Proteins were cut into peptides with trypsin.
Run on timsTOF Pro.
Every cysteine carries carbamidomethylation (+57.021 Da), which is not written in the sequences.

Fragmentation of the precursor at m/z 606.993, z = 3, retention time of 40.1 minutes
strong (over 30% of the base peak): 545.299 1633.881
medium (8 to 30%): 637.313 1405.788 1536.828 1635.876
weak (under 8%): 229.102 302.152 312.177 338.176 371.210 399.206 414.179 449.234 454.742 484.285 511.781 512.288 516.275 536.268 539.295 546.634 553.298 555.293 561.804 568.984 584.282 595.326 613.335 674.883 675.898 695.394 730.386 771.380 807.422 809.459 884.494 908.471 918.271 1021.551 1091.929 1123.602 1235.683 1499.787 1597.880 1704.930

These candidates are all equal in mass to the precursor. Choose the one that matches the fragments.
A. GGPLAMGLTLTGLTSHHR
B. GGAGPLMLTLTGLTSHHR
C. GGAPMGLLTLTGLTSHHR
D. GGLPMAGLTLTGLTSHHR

Best fit: C

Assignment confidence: 99%
Marked peaks:
PM internal: 229.102
MGL internal: 302.152
y2: 312.177
PMGL internal: 399.206
b5: 414.179
y3: 449.234
y8^2: 454.742
PMGLL internal: 512.288
y4: 536.268
y15^3: 545.299
y10^2: 561.804
b7: 584.282
PMGLLT internal: 613.335
y5: 637.313
y12^2: 674.883
y7: 807.422
y8: 908.471
y9: 1021.551
y11: 1235.683
y13: 1405.788
y14: 1536.828
y15: 1633.881
y16: 1704.930